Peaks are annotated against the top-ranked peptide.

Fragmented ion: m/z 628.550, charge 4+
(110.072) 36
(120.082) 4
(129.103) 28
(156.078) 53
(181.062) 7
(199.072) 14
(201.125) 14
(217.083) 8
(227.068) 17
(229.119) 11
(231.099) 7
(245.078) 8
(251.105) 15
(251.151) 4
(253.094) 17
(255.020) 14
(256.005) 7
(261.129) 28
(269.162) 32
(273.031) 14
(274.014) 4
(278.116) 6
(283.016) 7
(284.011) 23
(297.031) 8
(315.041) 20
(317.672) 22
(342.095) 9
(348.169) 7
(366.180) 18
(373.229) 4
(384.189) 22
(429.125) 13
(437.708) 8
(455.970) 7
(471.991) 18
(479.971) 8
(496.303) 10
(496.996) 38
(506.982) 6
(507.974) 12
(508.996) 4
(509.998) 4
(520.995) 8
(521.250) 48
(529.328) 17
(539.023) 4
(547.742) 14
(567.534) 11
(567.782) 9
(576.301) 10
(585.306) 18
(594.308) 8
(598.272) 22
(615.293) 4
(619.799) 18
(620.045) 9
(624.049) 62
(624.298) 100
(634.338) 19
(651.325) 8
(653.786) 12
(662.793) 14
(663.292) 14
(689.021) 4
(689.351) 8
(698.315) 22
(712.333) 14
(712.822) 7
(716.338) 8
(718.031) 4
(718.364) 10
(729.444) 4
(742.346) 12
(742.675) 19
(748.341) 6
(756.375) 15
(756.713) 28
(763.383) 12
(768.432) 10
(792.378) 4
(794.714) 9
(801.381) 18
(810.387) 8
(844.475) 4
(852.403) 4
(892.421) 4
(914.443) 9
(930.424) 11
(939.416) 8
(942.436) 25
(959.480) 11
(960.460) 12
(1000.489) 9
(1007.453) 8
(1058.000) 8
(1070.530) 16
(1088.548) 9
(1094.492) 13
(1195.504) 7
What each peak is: [(156.078, "y1 +H"), (269.162, "y2 +L"), (384.189, "y3 +D"), (521.250, "y4 +H"), (261.129, "y4^2"), (634.338, "y5 +I"), (317.672, "y5^2"), (763.383, "y6 +E"), (892.421, "y7 +E"), (1007.453, "y8 +D"), (1094.492, "y9 +S"), (547.742, "y9^2"), (598.272, "y10^2 +T"), (662.793, "y11^2 +E"), (712.333, "y12^2 +V"), (651.325, "y16^3"), (689.021, "y17^3 +I"), (718.031, "y18^3 +S"), (756.375, "y19^3 +D"), (567.534, "y19^4"), (794.714, "y20^3 +D"), (245.078, "b2 +ED"), (716.338, "b6"), (960.460, "b8 +PF"), (1088.548, "b9 +K"), (594.308, "b10^2 +V"), (810.387, "b14^2"), (939.416, "b16^2 +EE"), (748.341, "b19^3 +IHD"), (251.151, "y2-H2O"), (366.180, "y3-H2O"), (437.708, "y7-H2O^2"), (653.786, "y11-H2O^2"), (227.068, "b2-H2O"), (342.095, "b3-H2O"), (429.125, "b4-H2O"), (698.315, "b6-H2O"), (942.436, "b8-H2O"), (1070.530, "b9-H2O"), (585.306, "b10-H2O^2"), (801.381, "b14-H2O^2"), (930.424, "b16-H2O^2"), (217.083, "a2"), (624.049, "prec-H2O^4"), (624.298, "prec-NH3^4"), (201.125, "internal SI"), (229.119, "internal VE"), (231.099, "internal ET"), (253.094, "internal HD"), (529.328, "internal RPFK"), (110.072, "imm(H)"), (120.082, "imm(F)"), (567.782, "y19^4 13C"), (663.292, "y11^2 13C"), (689.351, "y17^3 13C"), (718.364, "y18^3 13C"), (756.713, "y19^3 13C")]
Interpretation: EDDSIRPFKVETSDEEIHDLH (prob. 0.99)
Mods: none
Calculated mass: 2510.1561 Da
Neutral mass: 2510.171 Da
Order taken from the database: P7-F8

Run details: Taxon: Homo sapiens. How were the ions fragmented? By HCD.